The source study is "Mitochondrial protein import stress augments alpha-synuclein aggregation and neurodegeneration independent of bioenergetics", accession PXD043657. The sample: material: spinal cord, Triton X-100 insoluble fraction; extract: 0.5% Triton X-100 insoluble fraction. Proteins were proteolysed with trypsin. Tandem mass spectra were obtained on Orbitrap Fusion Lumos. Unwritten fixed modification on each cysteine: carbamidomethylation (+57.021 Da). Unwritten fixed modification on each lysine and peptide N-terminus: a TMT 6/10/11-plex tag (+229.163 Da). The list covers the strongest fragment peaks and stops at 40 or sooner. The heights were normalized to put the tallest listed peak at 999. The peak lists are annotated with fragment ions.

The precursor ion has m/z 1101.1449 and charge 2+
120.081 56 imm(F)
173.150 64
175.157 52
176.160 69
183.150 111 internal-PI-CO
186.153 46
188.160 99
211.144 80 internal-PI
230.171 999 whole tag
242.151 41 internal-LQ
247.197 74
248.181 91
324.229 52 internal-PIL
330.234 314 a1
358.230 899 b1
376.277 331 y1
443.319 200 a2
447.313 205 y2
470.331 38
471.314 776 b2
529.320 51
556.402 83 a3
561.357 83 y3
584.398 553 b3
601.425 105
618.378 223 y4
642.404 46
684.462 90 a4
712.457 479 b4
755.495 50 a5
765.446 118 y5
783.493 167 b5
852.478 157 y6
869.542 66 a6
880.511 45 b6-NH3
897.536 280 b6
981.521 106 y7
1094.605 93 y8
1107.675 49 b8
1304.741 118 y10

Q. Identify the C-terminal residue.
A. Lysine (K)

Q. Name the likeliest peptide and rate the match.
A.
- QLLQANPILESFGNAK - 99%

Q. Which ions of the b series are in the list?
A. b1, b2, b3, b4, b5, b6 and b8.

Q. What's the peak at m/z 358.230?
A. The ion observed at m/z 358.230 is b1. It represents the first residue (Q), charge 1+.